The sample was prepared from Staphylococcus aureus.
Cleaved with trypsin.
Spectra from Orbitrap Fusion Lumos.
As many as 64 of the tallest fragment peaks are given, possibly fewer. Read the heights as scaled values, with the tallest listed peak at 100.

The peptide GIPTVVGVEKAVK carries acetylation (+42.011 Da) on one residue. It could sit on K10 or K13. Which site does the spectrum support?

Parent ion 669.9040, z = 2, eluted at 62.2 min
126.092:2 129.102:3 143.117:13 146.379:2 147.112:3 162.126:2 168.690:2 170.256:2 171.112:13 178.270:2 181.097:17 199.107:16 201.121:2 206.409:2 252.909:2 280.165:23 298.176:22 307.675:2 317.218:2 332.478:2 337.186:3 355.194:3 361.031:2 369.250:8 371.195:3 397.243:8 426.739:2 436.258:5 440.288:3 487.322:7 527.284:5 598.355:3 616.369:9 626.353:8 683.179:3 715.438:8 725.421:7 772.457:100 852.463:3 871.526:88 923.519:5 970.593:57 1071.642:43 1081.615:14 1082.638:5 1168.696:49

Evidence: y1+ at 147.112 and y3+ at 317.218. Fits K10. Does not fit K13. K10 bears the modification, and the peptide is GIPTVVGVEK[Acetyl]AVK.

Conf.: very likely, 90%
Matched peaks:
126.092 → imm K(ac)-NH3
129.102 → y1-H2O+
143.117 → a2+
147.112 → y1+
171.112 → b2+
181.097 → PT-H2O internal
199.107 → PT internal
201.121 → TV internal
280.165 → PTV-H2O internal
298.176 → PTV internal
317.218 → y3+
371.195 → EK[Acetyl]A internal
397.243 → PTVV internal
487.322 → y4+
598.355 → y5-H2O+
616.369 → y5+
715.438 → y6+
772.457 → y7+
871.526 → y8+
970.593 → y9+
1071.642 → y10+
1168.696 → y11+